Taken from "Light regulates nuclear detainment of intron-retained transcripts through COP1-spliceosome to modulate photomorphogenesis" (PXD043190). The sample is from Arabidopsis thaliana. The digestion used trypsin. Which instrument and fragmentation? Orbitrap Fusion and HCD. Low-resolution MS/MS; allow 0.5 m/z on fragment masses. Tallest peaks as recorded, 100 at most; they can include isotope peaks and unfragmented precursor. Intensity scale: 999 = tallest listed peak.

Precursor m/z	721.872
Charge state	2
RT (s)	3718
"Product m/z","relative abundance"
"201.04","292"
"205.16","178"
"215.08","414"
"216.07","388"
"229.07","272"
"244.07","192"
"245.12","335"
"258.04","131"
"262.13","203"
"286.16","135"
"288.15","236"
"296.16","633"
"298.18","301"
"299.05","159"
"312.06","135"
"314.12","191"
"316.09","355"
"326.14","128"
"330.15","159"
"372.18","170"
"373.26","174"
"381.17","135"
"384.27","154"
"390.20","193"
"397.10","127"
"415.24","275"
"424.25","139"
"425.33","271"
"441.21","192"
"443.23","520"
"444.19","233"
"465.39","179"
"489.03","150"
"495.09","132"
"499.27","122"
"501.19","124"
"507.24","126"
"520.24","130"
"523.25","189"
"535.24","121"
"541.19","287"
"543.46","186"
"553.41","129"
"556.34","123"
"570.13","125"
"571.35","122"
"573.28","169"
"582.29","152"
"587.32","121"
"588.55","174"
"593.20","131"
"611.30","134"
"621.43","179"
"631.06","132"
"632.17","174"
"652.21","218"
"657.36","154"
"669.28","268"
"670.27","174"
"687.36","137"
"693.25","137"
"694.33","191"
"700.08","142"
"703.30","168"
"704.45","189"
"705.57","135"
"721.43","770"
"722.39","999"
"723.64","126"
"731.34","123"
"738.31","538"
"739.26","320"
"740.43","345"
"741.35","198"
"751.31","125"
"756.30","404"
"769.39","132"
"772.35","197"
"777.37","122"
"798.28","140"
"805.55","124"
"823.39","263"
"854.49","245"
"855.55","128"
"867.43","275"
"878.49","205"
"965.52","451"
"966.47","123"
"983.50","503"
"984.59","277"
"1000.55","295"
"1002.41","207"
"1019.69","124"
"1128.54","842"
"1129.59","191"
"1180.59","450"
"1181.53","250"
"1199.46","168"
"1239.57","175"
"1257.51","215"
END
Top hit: LTVEPAEGGEQSIL (confident)
Mods: none
Monoisotopic mass: 1441.7300 Da
Bonds covered: 8 of 13
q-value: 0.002
Cleavage: one end was not made by the enzyme
Residues the ladder does not order: L1-T2, P5-A6, Q11-S12
Assignments:
ion	m/z
y2	245.12
y7	703.30
y10	1000.55
b2	215.08
b3	314.12
b4	443.23
b6	611.30
b7	740.43
b9	854.49
b10	983.50
b3-H2O	296.16
b4-H2O	425.33
b12-H2O	1180.59
a3	286.16
a4	415.24
b7 M+1	741.35
b9 M+1	855.55
b10 M+1	984.59